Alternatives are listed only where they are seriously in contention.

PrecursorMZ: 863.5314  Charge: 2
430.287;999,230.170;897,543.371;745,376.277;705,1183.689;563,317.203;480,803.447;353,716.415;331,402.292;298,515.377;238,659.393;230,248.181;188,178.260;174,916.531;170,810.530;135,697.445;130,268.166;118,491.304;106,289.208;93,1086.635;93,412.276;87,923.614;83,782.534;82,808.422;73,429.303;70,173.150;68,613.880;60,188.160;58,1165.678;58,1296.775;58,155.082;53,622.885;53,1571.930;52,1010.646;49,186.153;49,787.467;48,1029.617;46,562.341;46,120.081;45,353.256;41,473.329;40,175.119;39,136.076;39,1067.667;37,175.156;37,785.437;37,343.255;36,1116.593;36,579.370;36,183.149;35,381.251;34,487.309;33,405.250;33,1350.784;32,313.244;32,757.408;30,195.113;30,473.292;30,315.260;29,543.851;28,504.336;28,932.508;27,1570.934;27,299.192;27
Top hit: [TMT6plex]-SLLPGLLSGPADK[TMT6plex]
Match confidence: near certain
Monoisotopic mass: 1725.0442 Da
Mass error: +2.3 ppm
Intensity explained: 82%
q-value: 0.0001
Protein's organism: Cricetulus griseus
Observed mass: 1725.048 Da
Stretches of unproven order: none
Fragment annotation:
155.082	internal-PG
230.170	cleaved tag
268.166	internal-LPG
289.208	a1
317.203	b1
376.277	y1
381.251	internal-LLPG
402.292	a2
412.276	b2-H2O
430.287	b2
473.292	y2-H2O
491.304	y2
515.377	a3
543.371	b3
562.341	y3
659.393	y4
697.445	b5
716.415	y5
782.534	a6
785.437	y6-H2O
803.447	y6
810.530	b6
916.531	y7
923.614	b7
1010.646	b8
1029.617	y8
1067.667	b9
1086.635	y9
1165.678	y10-H2O
1183.689	y10
1296.775	y11
1350.784	b12

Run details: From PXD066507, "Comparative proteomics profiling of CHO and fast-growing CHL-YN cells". The analysed material came from Cricetulus griseus. Sample details: tmt channels: CHO-K1-IgG cells, CHL-YN-IgG cells, lung tissue (triplicates); fraction: 24. Cleavage enzyme: trypsin. Instrument: Orbitrap Fusion Lumos (fragmentation by HCD).